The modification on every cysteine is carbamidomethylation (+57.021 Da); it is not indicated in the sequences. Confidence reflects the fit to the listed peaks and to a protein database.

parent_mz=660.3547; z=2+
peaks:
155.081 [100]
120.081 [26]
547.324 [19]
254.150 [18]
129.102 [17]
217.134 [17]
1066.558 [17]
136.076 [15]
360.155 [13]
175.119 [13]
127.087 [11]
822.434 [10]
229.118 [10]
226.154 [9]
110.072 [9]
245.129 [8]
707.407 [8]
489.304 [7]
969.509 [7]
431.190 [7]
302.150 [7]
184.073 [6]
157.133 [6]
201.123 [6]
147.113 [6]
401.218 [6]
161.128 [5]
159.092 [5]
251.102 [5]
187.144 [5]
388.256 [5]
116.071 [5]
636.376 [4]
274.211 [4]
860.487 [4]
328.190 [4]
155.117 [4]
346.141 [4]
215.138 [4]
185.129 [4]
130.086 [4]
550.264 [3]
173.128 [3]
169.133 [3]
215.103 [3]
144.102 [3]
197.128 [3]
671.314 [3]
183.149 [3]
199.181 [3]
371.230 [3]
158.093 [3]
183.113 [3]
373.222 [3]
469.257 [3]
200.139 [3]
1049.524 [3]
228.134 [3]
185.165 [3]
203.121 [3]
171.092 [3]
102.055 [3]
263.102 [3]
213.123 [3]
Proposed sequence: unknown

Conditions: The sample comes from Neurospora crassa. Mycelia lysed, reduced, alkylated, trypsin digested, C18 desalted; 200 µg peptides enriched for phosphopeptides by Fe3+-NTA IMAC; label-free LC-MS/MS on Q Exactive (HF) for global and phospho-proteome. Sample conditions: strain: FGSC 2489; genotype: wild type; medium: Vogel's salts, pre-grown on 2% sucrose; treatment: glucomannodextrins; dose: 2 mM; time: 2 minute. Digestion enzyme: trypsin.